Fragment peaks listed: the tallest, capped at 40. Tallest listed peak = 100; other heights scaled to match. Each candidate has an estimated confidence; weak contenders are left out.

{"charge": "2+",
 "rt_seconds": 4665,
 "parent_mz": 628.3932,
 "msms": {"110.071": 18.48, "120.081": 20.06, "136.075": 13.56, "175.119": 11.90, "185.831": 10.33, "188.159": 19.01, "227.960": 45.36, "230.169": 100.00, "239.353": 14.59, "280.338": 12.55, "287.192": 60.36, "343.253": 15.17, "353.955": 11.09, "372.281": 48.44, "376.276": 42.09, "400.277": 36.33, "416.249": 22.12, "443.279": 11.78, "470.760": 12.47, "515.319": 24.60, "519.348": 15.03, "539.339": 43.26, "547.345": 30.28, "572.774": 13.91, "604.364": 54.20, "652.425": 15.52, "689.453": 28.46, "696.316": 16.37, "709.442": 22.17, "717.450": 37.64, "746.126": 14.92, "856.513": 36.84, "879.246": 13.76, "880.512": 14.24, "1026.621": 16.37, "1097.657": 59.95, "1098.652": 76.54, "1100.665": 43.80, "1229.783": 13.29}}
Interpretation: [+229.1629]-GLFGLYK[+229.1629] - 0.75; alternatively [+229.1629]-GIFGLYK[+229.1629] - 0.20
The sequence fits with Ile and with Leu.
Precursor neutral mass: 1254.772 Da
Assigned peaks under the best match: 120.08 -> imm. F, 136.08 -> imm. Y, 230.17 -> tag ion, 287.19 -> b(1), 372.28 -> a(2), 376.28 -> y(1), 400.28 -> b(2), 519.35 -> a(3), 539.34 -> y(2), 547.35 -> b(3), 604.36 -> b(4), 652.43 -> y(3), 689.45 -> a(5), 709.44 -> y(4), 717.45 -> b(5), 856.51 -> y(5), 880.51 -> b(6)

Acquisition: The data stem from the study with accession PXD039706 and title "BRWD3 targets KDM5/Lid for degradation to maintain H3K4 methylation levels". The sample was prepared from Drosophila melanogaster. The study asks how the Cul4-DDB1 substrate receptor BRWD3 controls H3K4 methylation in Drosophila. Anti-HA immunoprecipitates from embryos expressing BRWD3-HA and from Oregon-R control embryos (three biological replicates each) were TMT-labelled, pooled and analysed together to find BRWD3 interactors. Experimental condition: material: embryos; time: 18-24 h after egg laying; extract: anti-HA immunoprecipitation; mixed conditions: BRWD3-HA IP and Oregon-R control IP, 3 replicates each. Enzyme used for proteolysis: trypsin. Fragmentation: HCD; instrument: Orbitrap Fusion.